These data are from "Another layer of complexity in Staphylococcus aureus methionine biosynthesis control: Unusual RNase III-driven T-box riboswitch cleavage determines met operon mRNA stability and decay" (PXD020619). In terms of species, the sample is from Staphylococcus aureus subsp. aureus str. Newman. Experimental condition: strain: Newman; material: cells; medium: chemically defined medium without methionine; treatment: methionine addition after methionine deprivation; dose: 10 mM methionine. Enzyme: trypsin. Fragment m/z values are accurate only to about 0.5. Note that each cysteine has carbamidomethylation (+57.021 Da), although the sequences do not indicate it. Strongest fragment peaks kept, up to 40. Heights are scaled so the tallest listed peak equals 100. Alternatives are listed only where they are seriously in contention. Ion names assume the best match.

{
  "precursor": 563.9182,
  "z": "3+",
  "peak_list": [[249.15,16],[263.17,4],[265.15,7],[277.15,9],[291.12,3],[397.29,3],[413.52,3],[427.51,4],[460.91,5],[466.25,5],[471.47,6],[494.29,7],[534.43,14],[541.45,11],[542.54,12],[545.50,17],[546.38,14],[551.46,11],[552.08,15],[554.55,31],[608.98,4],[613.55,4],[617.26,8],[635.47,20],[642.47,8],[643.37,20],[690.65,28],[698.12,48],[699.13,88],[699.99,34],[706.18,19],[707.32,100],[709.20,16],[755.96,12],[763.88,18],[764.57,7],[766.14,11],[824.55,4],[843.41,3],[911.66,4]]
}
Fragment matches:
mz,ion
707.32,y11^2+
643.37,y10^2+
249.15,a2
534.43,y8^2+
277.15,b2
494.29,y4
397.29,y3
Match: YLQMSHEFCPYSK
Confidence: favoured, 80%
Could also be: other - outside chance, 20%
Neutral mass: 1688.733 Da